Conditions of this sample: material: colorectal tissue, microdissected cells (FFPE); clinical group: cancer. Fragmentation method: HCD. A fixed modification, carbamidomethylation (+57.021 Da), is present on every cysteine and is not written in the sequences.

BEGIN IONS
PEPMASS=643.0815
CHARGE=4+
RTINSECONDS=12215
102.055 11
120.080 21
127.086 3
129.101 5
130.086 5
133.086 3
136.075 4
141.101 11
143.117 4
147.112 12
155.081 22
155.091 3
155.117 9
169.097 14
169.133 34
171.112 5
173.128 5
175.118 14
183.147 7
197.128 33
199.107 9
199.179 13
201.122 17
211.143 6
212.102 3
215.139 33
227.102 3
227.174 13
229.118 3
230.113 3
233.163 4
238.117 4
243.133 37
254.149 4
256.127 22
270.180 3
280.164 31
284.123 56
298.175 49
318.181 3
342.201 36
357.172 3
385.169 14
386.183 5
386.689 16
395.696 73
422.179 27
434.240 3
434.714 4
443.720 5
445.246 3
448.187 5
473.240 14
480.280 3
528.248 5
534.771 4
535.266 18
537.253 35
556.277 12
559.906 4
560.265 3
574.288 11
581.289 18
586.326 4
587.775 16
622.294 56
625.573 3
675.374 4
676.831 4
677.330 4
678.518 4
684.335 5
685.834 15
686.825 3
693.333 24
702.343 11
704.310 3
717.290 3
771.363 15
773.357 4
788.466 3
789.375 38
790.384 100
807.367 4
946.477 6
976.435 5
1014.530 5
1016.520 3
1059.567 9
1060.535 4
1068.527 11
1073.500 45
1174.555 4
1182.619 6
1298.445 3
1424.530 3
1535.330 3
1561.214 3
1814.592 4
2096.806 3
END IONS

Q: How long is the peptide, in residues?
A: A total of 24 residues.

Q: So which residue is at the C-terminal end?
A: Arginine [R].

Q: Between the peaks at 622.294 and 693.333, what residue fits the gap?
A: The residue matching the gap of 71.039 is alanine (A), residue mass 71.037.

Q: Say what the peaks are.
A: 175.118 is y(1) | 422.179 is y(3) | 535.266 is y(4) | 622.294 is y(5) | 693.333 is y(6) | 790.384 is y(7) | 395.696 is y(7)^2 | 976.435 is y(9) | 1073.500 is y(10) | 537.253 is y(10)^2 | 1174.555 is y(11) | 587.775 is y(11)^2 | 685.834 is y(13)^2 | 229.118 is b(2) | 560.265 is b(5) | 789.375 is b(7) | 773.357 is y(7)-NH3 | 386.689 is y(7)-H2O^2 | 528.248 is y(10)-H2O^2 | 676.831 is y(13)-H2O^2 | 677.330 is y(13)-NH3^2 | 771.363 is b(7)-H2O | 1068.527 is b(10)-H2O | 201.122 is a(2) | 127.086 is internal PG-CO | 141.101 is internal PA-CO | 155.081 is internal PG | 169.097 is internal PA | 169.133 is internal PV-CO | 171.112 is internal TP-CO | 183.147 is internal PL-CO | 197.128 is internal PV | 199.107 is internal TP | 211.143 is internal PL | 212.102 is internal TQ-H2O | 227.102 is internal EP | 230.113 is internal TQ | 238.117 is internal TPG-H2O | 256.127 is internal TPG | 280.164 is internal PLS-H2O | 284.123 is internal PGE | 298.175 is internal PLS | 385.169 is internal TPGE | 445.246 is internal IVMT | 448.187 is internal SISC | 581.289 is internal PVTPGE | 102.055 is Imm-E

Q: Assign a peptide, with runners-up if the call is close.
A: DIVMTQTPLSLPVTPGEPASISCR
Posterior probability: 99%

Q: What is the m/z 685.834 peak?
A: At m/z 685.834: y(13)^2, corresponding to the last 13 residues (PVTPGEPASISCR), charge 2+.

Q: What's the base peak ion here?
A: You are looking at y(7) at m/z 790.384, which corresponds to the last 7 residues (PASISCR), charge 1+.

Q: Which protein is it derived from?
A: Immunoglobulin kappa variable 2-40 (IGKV2-40, A0A087WW87), residues 21 to 44; number of other genes with the same peptide: 1.

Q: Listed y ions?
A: y1, y3, y4, y5, y6, y7, y9, y10, y11 and y13.